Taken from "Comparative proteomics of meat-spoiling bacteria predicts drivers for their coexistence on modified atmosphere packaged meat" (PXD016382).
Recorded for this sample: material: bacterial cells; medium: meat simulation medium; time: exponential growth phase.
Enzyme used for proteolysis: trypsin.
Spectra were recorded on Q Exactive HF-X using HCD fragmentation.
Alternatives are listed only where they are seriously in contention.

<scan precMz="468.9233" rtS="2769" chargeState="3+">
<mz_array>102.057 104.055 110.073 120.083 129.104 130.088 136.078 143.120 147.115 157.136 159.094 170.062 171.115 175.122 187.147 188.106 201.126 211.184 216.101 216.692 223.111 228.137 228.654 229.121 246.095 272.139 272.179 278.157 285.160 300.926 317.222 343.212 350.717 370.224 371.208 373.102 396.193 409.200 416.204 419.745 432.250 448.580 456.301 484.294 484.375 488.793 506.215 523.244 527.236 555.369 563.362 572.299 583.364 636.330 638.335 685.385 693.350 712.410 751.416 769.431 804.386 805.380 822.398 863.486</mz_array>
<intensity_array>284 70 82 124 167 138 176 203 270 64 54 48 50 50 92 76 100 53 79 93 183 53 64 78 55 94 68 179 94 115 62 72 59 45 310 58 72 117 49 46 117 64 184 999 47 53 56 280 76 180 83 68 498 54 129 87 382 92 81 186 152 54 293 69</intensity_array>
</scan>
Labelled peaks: 102.057 (Imm-E), 104.055 (Imm-M), 129.104 (y1-H2O), 130.088 (y1-NH3), 143.120 (int(GI-CO)), 147.115 (y1), 171.115 (int(GI)), 201.126 (int(VE-CO)), 228.137 (int(IN)), 229.121 (int(VE)), 246.095 (int(NM)), 272.139 (b2), 278.157 (y2), 285.160 (int(GIN)), 343.212 (a3), 371.208 (b3), 409.200 (y3), 416.204 (int(GINM)), 456.301 (a4), 484.294 (b4), 506.215 (y4-NH3), 523.244 (y4), 555.369 (a5), 583.364 (b5), 636.330 (y5), 693.350 (y6), 712.410 (b6), 751.416 (b7-H2O), 769.431 (b7), 804.386 (y7-H2O), 822.398 (y7)
Best hit: DRVIVEGINMMK
P(correct): 99%
Chemical formula: C59H105N17O18S2
Calculated mass: 1403.7265 Da
Precursor error: +15.3 ppm
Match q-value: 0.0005
Protein's organism: Carnobacterium divergens
Neutral mass: 1403.748 Da
Stretches of unproven order: D1-R2